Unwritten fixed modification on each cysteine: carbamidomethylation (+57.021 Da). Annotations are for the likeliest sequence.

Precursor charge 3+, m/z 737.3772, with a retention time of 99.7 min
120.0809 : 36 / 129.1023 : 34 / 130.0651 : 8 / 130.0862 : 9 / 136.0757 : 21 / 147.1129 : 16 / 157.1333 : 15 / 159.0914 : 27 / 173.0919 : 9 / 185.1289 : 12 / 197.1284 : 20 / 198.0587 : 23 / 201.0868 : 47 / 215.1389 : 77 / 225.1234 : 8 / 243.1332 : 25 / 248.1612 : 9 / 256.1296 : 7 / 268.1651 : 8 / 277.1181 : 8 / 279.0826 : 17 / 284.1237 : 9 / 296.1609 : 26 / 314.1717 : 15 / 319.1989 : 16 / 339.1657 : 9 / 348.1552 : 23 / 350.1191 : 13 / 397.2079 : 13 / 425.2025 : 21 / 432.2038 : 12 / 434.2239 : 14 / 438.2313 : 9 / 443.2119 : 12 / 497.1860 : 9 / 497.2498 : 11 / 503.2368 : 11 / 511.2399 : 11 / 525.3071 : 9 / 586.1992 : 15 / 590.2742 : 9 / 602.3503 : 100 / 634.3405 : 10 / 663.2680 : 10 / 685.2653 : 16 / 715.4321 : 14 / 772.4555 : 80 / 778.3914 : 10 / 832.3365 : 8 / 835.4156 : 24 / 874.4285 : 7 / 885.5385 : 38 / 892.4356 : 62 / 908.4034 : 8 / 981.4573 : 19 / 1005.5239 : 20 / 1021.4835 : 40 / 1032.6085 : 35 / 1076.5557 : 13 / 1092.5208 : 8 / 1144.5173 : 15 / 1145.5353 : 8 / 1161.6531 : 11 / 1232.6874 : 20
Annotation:
y1 +K 147.1129
y2 +T 248.1612
y3 +A 319.1989
y4 +D 434.2239
y6 +SI 634.3405
y8 +GS 778.3914
y9 +G 835.4156
y10 +G 892.4356
y11 +L 1005.5239
y12 +A 1076.5557
b2 +MM(+15.99) 279.0826
b3 +A 350.1191
b4 +F 497.1860
b8 908.4034
b9 +L 1021.4835
b9²⁺ 511.2399
y1-H2O 129.1023
y1-NH3 130.0862
y10-H2O 874.4285
int. PDA 284.1237
int. PDAL 397.2079
imm. F 120.0809
Ranked matches:
- MM(+15.99)AFKPDALIALGGGSSIDATK (60%)
- M(+15.99)MAFKPDALIALGGGSSIDATK (40%)
Localization is not certain.
Precursor neutral mass: 2209.110 Da

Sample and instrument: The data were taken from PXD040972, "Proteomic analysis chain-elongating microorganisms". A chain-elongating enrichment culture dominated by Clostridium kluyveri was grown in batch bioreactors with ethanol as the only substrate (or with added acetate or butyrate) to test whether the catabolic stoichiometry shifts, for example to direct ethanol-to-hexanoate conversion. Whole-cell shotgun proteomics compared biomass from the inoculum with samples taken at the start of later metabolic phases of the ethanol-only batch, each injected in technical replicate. The sample: organism: Clostridium kluyveri-dominated enrichment culture; material: cell pellet; medium: mineral medium. Digestion: trypsin. Which instrument and fragmentation? Q Exactive and HCD.